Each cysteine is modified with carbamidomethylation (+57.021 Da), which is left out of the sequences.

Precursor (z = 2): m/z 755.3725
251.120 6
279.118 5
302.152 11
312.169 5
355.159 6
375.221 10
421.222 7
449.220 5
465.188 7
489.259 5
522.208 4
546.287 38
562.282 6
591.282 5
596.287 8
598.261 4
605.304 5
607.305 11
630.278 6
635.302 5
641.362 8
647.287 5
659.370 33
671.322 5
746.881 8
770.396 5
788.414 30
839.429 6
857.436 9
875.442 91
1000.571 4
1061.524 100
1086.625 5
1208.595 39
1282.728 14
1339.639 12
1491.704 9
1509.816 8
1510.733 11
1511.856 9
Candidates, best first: {"GIMFWSEIGNEVK": "99%"}
Mods: none
Formula: C69H104N16O20S
Calculated mass: 1508.7334 Da
Precursor error: -1.9 ppm
Explained intensity: 74%
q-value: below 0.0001
Neutral mass: 1508.730 Da
Marked peaks: b3 302.152, y3 375.221, b4 449.220, y4 489.259, y5 546.287, y10-NH3²⁺ 596.287, a5 607.305, b5 635.302, y6-H2O 641.362, y6 659.370, y7-H2O 770.396, y7 788.414, y8-H2O 857.436, y8 875.442, y9 1061.524, y10 1208.595, y11 1339.639

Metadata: The peptides result from digestion with trypsin. These spectra were measured on timsTOF Pro.